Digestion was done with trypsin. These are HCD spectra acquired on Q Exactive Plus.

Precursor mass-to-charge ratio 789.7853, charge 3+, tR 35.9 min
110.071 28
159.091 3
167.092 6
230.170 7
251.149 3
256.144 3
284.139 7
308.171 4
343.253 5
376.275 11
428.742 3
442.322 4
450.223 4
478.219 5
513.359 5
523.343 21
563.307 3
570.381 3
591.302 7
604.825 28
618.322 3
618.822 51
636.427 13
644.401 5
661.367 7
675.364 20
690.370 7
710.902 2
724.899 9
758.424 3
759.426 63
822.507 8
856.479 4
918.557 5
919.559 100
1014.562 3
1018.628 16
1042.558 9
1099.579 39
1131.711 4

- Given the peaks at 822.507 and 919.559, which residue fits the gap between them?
  The interval measures 97.052 and matches proline (P), residue mass 97.053.

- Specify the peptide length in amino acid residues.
  16 amino acid residues.

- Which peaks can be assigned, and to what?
  376.275 y1 | 523.343 y2 | 636.427 y3 | 822.507 y4 | 919.559 y5 | 1018.628 y6 | 1131.711 y7 | 343.253 b1 | 442.322 b2 | 513.359 b3 | 644.401 b4 | 759.426 b5 | 856.479 b6 | 1042.558 b7 | 1099.579 b8 | 618.822 b9++ | 675.364 b10++ | 724.899 b11++ | 1014.562 a7 | 251.149 int(HL) | 256.144 int(PW-CO) | 284.139 int(PW) | 308.171 int(GHL) | 478.219 int(PWGH) | 591.302 int(PWGHL) | 690.370 int(PWGHLV) | 110.071 immonium H | 159.091 immonium W | 230.170 intact tag

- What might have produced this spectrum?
    (+229.16)-IVAMDPWGHLVPWIFK(+229.16)	very strong

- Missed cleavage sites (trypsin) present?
  No, none.

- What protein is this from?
  Uncharacterized protein (CTHT_0028760, G0S7T6, Chaetomium thermophilum), residues 193 to 208.